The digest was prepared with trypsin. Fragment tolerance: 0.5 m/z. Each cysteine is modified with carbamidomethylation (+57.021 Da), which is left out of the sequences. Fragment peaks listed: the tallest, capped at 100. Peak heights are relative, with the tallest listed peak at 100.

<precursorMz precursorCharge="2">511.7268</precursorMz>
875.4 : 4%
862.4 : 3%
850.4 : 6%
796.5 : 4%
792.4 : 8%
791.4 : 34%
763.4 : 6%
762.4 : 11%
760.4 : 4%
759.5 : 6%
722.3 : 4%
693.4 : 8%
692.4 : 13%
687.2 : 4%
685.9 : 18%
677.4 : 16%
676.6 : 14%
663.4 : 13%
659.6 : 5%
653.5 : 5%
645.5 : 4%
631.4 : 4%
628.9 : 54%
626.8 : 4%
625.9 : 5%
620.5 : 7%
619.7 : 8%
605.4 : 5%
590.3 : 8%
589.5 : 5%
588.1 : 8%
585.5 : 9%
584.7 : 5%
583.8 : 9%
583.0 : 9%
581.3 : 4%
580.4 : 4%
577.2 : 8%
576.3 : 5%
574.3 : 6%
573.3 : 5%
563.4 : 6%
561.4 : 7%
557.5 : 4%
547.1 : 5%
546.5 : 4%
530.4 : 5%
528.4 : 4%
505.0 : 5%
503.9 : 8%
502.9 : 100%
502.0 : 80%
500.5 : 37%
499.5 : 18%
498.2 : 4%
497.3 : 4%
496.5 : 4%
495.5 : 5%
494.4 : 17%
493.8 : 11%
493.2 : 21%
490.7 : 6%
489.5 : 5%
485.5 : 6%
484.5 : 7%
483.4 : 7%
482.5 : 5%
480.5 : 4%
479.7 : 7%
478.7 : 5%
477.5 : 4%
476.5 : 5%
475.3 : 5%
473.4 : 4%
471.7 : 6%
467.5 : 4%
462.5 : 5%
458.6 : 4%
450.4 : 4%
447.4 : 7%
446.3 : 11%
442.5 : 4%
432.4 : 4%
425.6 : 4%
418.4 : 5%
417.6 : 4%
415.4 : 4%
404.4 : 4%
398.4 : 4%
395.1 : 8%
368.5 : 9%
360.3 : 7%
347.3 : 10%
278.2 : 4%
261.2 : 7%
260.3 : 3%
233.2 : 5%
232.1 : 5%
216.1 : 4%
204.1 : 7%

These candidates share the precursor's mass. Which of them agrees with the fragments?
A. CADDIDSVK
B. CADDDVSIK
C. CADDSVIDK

B
Matching b and y ions: 7 for A, 11 for B and 7 for C.

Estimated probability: 99%
Explained peaks:
232.1: b2
260.3: y2
347.3: y3 or b3
446.3: y4
502.9: parent-H2O++
561.4: y5
577.2: b5
676.6: y6
791.4: y7
792.4: y7 isotope
862.4: y8